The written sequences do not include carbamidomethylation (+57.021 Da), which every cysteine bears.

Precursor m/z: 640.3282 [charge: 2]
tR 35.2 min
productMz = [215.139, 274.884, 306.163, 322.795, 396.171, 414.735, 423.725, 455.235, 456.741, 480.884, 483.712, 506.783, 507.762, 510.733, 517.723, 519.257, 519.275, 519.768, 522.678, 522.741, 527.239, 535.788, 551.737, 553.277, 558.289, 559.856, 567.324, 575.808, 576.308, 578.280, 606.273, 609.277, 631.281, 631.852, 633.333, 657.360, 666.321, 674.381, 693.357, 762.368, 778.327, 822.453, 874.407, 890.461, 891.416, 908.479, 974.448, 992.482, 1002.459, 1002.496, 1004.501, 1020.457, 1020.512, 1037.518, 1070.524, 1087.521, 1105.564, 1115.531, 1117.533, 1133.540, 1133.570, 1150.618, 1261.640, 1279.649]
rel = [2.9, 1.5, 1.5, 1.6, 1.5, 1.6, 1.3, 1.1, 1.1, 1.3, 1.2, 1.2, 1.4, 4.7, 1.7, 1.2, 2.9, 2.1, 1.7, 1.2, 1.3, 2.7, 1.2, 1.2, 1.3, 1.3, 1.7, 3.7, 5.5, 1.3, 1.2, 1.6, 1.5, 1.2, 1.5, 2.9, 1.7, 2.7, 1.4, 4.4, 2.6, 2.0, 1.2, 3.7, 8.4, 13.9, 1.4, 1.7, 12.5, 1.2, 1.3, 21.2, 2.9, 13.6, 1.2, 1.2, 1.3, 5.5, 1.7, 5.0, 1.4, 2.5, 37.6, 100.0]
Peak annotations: 215.139 -> a2, 510.733 -> b8^2+, 519.257 -> y8^2+, 575.808 -> y9^2+, 578.280 -> a5, 606.273 -> b5, 657.360 -> y5-NH3, 674.381 -> y5, 762.368 -> b6, 890.461 -> y7-H2O, 891.416 -> b7, 908.479 -> y7, 1002.459 -> b8-H2O, 1020.457 -> b8, 1037.518 -> y8, 1115.531 -> b9-H2O, 1133.540 -> b9, 1133.570 -> y9-NH3, 1150.618 -> y9, 1279.649 -> parent
Peptide: ELESFREELK [99%]
Modifications: none
Error: -2.9 ppm
Backbone bonds with an ion: 8 of 9
From protein: LDL receptor related protein associated protein 1 (LRPAP1, A0A3Q1MD85)
Protein positions: 283-292
Protein's organism: Bos taurus

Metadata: The origin of the sample is Bos taurus. Recorded for this sample: material: pool of 4 embryos; time: blastocyst. Enzyme: trypsin. MS/MS acquired on timsTOF.